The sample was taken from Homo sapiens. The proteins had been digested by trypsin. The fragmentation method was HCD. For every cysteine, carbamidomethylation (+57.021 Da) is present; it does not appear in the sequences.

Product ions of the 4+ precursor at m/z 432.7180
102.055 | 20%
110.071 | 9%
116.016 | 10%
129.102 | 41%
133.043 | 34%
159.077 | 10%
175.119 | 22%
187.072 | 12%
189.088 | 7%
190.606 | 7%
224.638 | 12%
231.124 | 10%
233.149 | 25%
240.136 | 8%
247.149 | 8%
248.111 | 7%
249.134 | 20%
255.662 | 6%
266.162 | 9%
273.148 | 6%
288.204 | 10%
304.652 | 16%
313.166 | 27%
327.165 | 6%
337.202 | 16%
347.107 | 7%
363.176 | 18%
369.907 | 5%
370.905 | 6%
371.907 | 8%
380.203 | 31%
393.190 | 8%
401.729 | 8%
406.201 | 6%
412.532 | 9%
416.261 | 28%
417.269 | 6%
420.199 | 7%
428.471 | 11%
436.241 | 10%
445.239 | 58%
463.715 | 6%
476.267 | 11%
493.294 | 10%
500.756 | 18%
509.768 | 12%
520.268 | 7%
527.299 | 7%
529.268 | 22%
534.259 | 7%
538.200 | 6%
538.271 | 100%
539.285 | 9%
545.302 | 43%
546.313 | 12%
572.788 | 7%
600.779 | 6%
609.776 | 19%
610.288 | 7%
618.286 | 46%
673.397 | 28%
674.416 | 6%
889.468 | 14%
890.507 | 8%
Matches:
- KHNLCGESEKEQIR [0.99]
PTMs: only the fixed ones
Calculated mass: 1726.8421 Da
Precursor error: +0.5 ppm
Measured neutral mass: 1726.843 Da
Order taken from the database: K1-H2
Peak assignments:
102.055 → Imm-E
110.071 → Imm-H
133.043 → Imm-C(cam)
159.077 → internal-GE-CO
175.119 → y1
187.072 → internal-GE
190.606 → b3^2
247.149 → b4^2
249.134 → b2-NH3
266.162 → b2
288.204 → y2
327.165 → b5^2
337.202 → y5^2
363.176 → b3-NH3
380.203 → b3
401.729 → y6^2
412.532 → y10^3
416.261 → y3
420.199 → b7^2
436.241 → y7-H2O^2
445.239 → y7^2
463.715 → b8^2
476.267 → b4-NH3
493.294 → b4
500.756 → y8-H2O^2
509.768 → y8^2
527.299 → y4-H2O
529.268 → y9-H2O^2
538.271 → y9^2
545.302 → y4
609.776 → y10-NH3^2
618.286 → y10^2
673.397 → y5
889.468 → y7